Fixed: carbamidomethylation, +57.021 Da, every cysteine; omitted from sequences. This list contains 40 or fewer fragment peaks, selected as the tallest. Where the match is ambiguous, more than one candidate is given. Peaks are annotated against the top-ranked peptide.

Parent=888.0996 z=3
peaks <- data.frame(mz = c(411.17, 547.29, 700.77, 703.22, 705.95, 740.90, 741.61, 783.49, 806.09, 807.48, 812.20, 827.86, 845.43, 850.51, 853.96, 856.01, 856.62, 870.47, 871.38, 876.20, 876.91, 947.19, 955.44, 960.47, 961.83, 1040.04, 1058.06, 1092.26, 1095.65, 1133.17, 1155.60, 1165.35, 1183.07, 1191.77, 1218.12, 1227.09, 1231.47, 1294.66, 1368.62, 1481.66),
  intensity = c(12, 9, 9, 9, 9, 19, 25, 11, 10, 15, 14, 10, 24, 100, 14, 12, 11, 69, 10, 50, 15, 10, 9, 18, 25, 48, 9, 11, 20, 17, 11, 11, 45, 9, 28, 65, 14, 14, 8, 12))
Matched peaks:
- 955.44: y8
- 1092.26: y9
- 1368.62: y11
- 1481.66: y12
- 960.47: y15^2+
- 1183.07: y20^2+
- 850.51: y22^3+
- 1294.66: b12
- 961.83: b17^2+
- 411.17: y3-NH3
- 845.43: b15-H2O^2+
- 741.61: y12^2+ or y6
Best match: LPSTGEGTQFYLFEHVDNAQQFK(+6)
Assignment confidence: good, 90%
Modified residues: a heavy SILAC label on K23
Chemical formula: C115[13C]6H174N30O38
Calculated mass: 2661.2807 Da
Precursor mass error: -1.4 ppm
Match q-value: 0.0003
Taxon: Mus musculus
Observed mass: 2661.277 Da

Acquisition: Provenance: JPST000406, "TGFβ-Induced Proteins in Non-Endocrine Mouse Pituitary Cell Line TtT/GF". Sample origin: Mus musculus. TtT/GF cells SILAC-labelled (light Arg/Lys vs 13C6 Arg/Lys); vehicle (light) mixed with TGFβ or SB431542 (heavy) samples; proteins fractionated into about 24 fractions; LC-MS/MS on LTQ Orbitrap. Experimental condition: strain: TtT/GF; material: cultured cells; silac mix: vehicle (light) and TGFβ (heavy); fraction: fraction 5. The protein sample was treated with trypsin for digestion. Analysis was carried out on LTQ Orbitrap. Fragments were measured at unit resolution, so match them within 0.5 m/z.